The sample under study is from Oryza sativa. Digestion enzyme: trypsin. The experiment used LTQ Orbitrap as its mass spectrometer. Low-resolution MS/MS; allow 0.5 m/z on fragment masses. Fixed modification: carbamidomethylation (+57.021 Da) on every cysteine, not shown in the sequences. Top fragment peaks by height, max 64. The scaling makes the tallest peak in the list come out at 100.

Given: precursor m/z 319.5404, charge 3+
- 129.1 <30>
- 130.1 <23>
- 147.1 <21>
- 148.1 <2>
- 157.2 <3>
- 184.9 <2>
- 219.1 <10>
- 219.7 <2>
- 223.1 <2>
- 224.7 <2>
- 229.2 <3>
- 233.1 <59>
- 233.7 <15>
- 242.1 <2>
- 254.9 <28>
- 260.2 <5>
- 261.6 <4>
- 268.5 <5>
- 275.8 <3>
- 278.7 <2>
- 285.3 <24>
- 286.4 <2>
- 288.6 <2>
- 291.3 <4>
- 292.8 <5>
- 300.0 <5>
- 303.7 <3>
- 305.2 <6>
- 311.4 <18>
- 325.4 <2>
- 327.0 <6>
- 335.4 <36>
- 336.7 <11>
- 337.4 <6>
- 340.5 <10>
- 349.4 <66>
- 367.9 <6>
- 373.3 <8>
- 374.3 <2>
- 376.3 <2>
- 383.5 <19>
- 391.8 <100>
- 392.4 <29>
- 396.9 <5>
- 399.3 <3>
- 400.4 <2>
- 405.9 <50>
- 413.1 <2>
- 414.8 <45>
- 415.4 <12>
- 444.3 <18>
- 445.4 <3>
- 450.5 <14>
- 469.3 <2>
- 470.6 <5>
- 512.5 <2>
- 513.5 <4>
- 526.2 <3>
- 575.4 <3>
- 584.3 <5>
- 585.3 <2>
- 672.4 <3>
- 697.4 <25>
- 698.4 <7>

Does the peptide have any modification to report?
No.

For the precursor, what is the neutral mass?
(m/z − 1.00728) × 3 = 955.599 Da.

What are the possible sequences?
#1 RKPMALIK [99%]

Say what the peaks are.
129.1 = a1 or y1-H2O, 147.1 = y1, 233.1 = b6^3+, 260.2 = y2, 285.3 = b2, 292.8 = b5^2+, 336.7 = y6^2+, 349.4 = b6^2+, 373.3 = y3, 374.3 = y3 isotope, 405.9 = b7^2+, 444.3 = y4, 445.4 = y4 isotope, 575.4 = y5, 584.3 = b5, 585.3 = b5 isotope, 672.4 = y6, 697.4 = b6, 698.4 = b6 isotope

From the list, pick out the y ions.
y1, y2, y3, y4, y5 and y6.

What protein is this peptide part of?
Small ribosomal subunit protein uS19 (RPS15, P31674), residues 60 to 67 (shared; other genes: 3).

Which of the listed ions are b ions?
b2, b5, b6 and b7.